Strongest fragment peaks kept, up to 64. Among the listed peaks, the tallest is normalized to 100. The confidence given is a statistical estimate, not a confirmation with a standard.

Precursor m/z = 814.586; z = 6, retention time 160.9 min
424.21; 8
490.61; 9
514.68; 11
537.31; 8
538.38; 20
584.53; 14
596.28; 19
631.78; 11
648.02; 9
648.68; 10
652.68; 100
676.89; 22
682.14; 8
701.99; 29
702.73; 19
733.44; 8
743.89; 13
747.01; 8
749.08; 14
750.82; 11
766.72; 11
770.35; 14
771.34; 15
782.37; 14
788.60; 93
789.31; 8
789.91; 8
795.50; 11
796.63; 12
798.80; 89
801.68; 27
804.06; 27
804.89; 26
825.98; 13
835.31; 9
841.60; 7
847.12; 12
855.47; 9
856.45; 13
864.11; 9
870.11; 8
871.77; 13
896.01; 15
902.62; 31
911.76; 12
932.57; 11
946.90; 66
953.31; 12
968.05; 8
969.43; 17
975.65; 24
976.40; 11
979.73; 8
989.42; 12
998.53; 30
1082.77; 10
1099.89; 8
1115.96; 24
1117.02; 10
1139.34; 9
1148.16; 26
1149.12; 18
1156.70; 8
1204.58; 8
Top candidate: [TMT6plex]-GSYM[Oxidation]EVEDNRS[Phospho]QVETEDLILK[TMT6plex]PGVVHVIDIDRGEEK[TMT6plex]
Probability: 0.45
Lower-ranked matches: [TMT6plex]-GSYM[Oxidation]EVEDNRSQVET[Phospho]EDLILK[TMT6plex]PGVVHVIDIDRGEEK[TMT6plex] [0.25]; [TMT6plex]-GS[Phospho]YM[Oxidation]EVEDNRSQVETEDLILK[TMT6plex]PGVVHVIDIDRGEEK[TMT6plex] [0.15]; [TMT6plex]-GSY[Phospho]M[Oxidation]EVEDNRSQVETEDLILK[TMT6plex]PGVVHVIDIDRGEEK[TMT6plex] [0.05]
Positional isomers that this scan does not fully resolve.
Protein: Aquaporin-4 (Aqp4, P55088); Residues: 275-310; Measured neutral mass: 4881.472 Da
Peak assignments for the first candidate: y5++ (424.21), y9++ (652.68), y10++ (701.99), y15++ (946.90), b3 (537.31), b8 (1156.70), b14++ (975.65), b17++ (1148.16), b18++ (1204.58)

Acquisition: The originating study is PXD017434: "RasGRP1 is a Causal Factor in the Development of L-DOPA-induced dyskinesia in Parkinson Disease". This sample is of Mus musculus origin. Conditions of this sample: material: striatum; treatment: L-DOPA; extract: phosphopeptide enrichment (Fe-NTA). Proteins were digested with trypsin. Mass spectrometer Orbitrap Fusion, fragmentation CID. MS2 resolution: low (0.5 m/z tolerance).